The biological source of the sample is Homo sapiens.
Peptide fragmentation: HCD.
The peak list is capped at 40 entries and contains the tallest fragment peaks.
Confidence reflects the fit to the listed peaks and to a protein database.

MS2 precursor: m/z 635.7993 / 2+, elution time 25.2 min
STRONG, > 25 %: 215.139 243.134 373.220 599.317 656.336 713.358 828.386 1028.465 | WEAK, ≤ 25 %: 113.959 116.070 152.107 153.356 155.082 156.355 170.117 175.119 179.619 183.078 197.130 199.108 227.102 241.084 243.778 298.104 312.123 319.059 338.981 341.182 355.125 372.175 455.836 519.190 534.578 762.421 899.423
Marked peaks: 175.119 y1 +R, 373.220 y3 +PT, 599.317 y5 +PE, 656.336 y6 +G, 713.358 y7 +G, 828.386 y8 +D, 899.423 y9 +A, 1028.465 y10 +E, 243.134 b2 +LE, 372.175 b3 +E, 215.139 a2, 155.082 int GP, 199.108 int PT, 227.102 int PE
Best match: LEEADGGPEPTR (99%)
Monoisotopic mass: 1269.5837 Da
Precursor mass error: +0.3 ppm
Protein match: Calcium/calmodulin-dependent protein kinase kinase 1 (CAMKK1, Q8N5S9)
Organism: Homo sapiens
Precursor neutral mass: 1269.584 Da
Residues the ladder does not order: L1-E2, P8-E9, P10-T11